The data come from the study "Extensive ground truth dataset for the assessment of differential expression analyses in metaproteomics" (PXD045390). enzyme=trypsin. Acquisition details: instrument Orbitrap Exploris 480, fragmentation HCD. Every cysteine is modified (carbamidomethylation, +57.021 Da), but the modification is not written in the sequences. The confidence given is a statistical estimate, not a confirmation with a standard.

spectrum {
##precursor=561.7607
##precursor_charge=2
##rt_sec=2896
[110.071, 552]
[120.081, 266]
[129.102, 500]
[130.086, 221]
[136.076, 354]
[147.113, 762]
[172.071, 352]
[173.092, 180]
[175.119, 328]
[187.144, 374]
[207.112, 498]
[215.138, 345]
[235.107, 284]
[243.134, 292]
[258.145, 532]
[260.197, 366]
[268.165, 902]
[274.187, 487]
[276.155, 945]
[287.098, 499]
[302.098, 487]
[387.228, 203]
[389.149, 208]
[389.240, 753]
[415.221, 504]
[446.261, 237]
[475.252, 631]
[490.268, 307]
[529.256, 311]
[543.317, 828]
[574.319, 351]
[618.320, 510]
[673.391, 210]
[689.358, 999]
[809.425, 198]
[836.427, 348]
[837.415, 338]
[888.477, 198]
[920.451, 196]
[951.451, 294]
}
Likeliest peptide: GNDFAQTDVR
Confidence: near certain
Mods: none | Theoretical neutral mass: 1121.5102 Da | Error: -2.9 ppm | Taxon: Rhizobium johnstonii | Neutral mass: 1121.507 Da
Peak identities:
- imm. F, 120.08
- b2, 172.07
- y1, 175.12
- y2, 274.19
- b3, 287.10
- y5, 618.32
- y6, 689.36
- y7, 836.43
- y8, 951.45
Probably co-isolated: AYNTVVPSSGK, 2+, precursor 561.79. Ions: y1 147.11, b2 235.11, y5 475.25, y6 574.32, y7 673.39, y9 888.48